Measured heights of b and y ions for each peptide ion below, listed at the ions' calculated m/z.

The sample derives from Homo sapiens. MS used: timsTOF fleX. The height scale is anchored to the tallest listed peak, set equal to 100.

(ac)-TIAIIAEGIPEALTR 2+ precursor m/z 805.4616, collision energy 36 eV
> 328.187;52 b3
> 441.271;33 b4
> 554.355;100 b5
> 985.531;22 y9
> 1021.593;14 b10
> 1056.568;68 y10
> 1150.635;43 b11
> 1169.652;38 y11
> 1282.737;37 y12

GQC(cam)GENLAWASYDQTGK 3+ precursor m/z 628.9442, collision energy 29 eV
> 356.169;43 y6++
> 433.241;41 y4
> 528.243;82 y9++
> 532.182;43 b5
> 548.267;48 y5
> 646.225;46 b6
> 711.331;42 y6
> 759.309;14 b7
> 798.363;73 y7
> 830.346;46 b8
> 850.373;39 y15++
> 869.400;100 y8
> 1016.425;22 b9
> 1055.479;69 y9
> 1126.516;24 y10

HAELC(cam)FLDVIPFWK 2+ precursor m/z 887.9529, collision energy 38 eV
> 333.192;100 y2
> 451.230;41 b4
> 480.261;34 y3
> 577.313;99 y4
> 611.261;15 b5
> 690.397;39 y5
> 758.329;48 b6
> 789.466;41 y6
> 871.413;34 b7
> 904.493;37 y7
> 986.440;20 b8
> 1017.577;36 y8
> 1085.508;32 b9
> 1164.645;37 y9
> 1198.593;48 b10
> 1324.676;16 y10
> 1437.760;6 y11
> 1566.802;35 y12
> 1637.840;27 y13

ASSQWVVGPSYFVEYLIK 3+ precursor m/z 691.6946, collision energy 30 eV
> 260.197;44 y2
> 373.281;32 y3
> 374.167;19 b4
> 456.265;25 y7++
> 536.344;32 y4
> 537.797;27 y8++
> 560.246;64 b5
> 629.840;91 y10++
> 658.350;87 y11++
> 659.315;88 b6
> 665.387;70 y5
> 707.884;73 y12++
> 757.419;58 y13++
> 758.383;100 b7
> 764.455;100 y6
> 815.405;73 b8
> 850.458;27 y14++
> 911.524;71 y7
> 912.457;23 b9
> 914.488;25 y15++
> 999.489;17 b10
> 1001.520;25 y17++
> 1074.587;9 y8
> 1161.619;33 y9
> 1162.553;24 b11
> 1258.672;28 y10
> 1309.621;21 b12
> 1315.693;17 y11
> 1414.762;12 y12

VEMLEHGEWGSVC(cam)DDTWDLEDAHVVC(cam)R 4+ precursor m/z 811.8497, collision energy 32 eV
> 229.118;80 b2
> 473.243;14 b4
> 533.286;71 y4
> 556.247;70 b9++
> 584.758;85 b10++
> 607.285;82 y10++
> 628.274;94 b11++
> 677.808;68 b12++
> 700.325;80 y11++
> 739.344;52 b6
> 750.849;27 y12++
> 757.824;78 b13++
> 808.362;35 y13++
> 815.337;25 b14++
> 865.876;99 y14++
> 872.851;70 b15++
> 923.375;36 b16++
> 925.408;28 b8
> 945.891;50 y15++
> 985.452;48 y8
> 995.425;88 y16++
> 1067.452;71 y18++
> 1073.928;100 b18++
> 1111.488;76 b9
> 1168.509;38 b10
> 1255.541;19 b11
> 1354.610;38 b12

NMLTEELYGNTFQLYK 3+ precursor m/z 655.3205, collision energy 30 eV
> 246.091;33 b2
> 310.176;30 y2
> 359.175;100 b3
> 423.260;36 y3
> 460.222;34 b4
> 551.319;46 y4
> 589.265;28 b5
> 698.387;59 y5
> 718.308;26 b6
> 799.435;54 y6
> 803.393;6 y13++
> 831.392;54 b7
> 913.478;34 y7
> 970.499;23 y8
> 994.455;14 b8
> 1133.563;30 y9
> 1246.647;22 y10

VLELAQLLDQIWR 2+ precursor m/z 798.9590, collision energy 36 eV
> 342.202;57 b3
> 361.198;51 y2
> 455.286;85 b4
> 474.282;44 y3
> 526.324;100 b5
> 602.341;47 y4
> 654.382;78 b6
> 717.368;90 y5
> 767.466;38 b7
> 830.452;49 y6
> 880.550;55 b8
> 943.536;43 y7
> 995.577;49 b9
> 1071.595;28 y8
> 1123.636;30 b10
> 1142.632;57 y9
> 1236.720;46 b11
> 1255.716;12 y10
> 1384.758;12 y11

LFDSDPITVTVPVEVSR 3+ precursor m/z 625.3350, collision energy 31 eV
> 490.262;52 y4
> 675.298;22 b6
> 686.383;69 y6
> 788.383;49 b7
> 886.499;100 y8
> 1086.615;42 y10

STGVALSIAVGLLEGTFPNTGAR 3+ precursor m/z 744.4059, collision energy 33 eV
> 308.164;78 y6++
> 345.177;48 b4
> 381.698;50 y7++
> 416.214;89 b5
> 518.268;40 y5
> 525.254;71 y10++
> 529.298;34 b6
> 615.321;100 y6
> 616.330;27 b7
> 638.338;37 y12++
> 666.849;43 y13++
> 716.383;56 y14++
> 729.414;25 b8
> 751.902;42 y15++
> 762.389;44 y7
> 800.451;29 b9
> 851.960;56 y17++
> 863.437;52 y8
> 899.520;33 b10
> 908.502;57 y18++
> 920.458;27 y9
> 956.541;43 b11
> 1049.501;67 y10
> 1069.625;41 b12
> 1431.759;42 y14

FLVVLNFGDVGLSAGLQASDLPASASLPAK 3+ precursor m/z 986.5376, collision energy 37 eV
> 315.203;45 y3
> 360.228;36 b3
> 428.287;29 y4
> 459.297;47 b4
> 477.785;70 y10++
> 515.319;49 y5
> 572.381;45 b5
> 673.388;40 y7
> 678.362;17 y14++
> 686.424;43 b6
> 734.904;23 y15++
> 744.425;52 y8
> 763.415;82 y16++
> 833.492;26 b7
> 841.478;100 y9
> 842.449;25 y18++
> 890.513;31 b8
> 927.502;34 y20++
> 954.562;16 y10
> 1005.540;51 b9
> 1063.060;44 y23++
> 1104.609;31 b10
> 1156.621;60 y12
> 1227.658;17 y13
> 1274.714;28 b12
> 1355.717;23 y14
> 1489.805;38 b15

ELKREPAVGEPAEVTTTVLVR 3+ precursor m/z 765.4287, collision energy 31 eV
> 462.269;62 b8++
> 555.301;100 b10++
> 587.388;36 y5
> 593.346;86 y11++
> 639.346;53 b12++
> 656.373;49 b5
> 657.867;62 y12++
> 688.435;42 y6
> 703.867;42 b13++
> 753.402;51 b14++
> 789.483;40 y7
> 888.551;69 y8
> 980.552;43 b9
> 1011.049;47 b19++
> 1109.595;42 b10
> 1185.684;38 y11

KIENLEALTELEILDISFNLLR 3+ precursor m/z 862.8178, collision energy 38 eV
> 242.186;41 b2
> 288.203;66 y2
> 401.287;41 y3
> 431.761;59 y7++
> 456.263;96 b8++
> 489.274;51 y8++
> 506.787;52 b9++
> 515.330;41 y4
> 571.309;52 b10++
> 598.356;49 b5
> 627.851;55 b11++
> 662.398;71 y5
> 692.372;77 b12++
> 723.422;22 y12++
> 727.398;36 b6
> 748.914;83 b13++
> 749.430;95 y6
> 798.436;49 b7
> 805.456;54 b14++
> 862.515;37 y7
> 862.969;77 b15++
> 911.520;62 b8
> 919.511;24 b16++
> 963.028;51 b17++
> 977.541;100 y8
> 1012.567;38 b9
> 1090.625;98 y9
> 1093.583;47 b19++
> 1141.610;38 b10
> 1150.125;45 b20++
> 1203.710;24 y10
> 1254.694;17 b11
> 1332.752;36 y11
> 1383.737;29 b12
> 1445.836;37 y12
> 1496.821;31 b13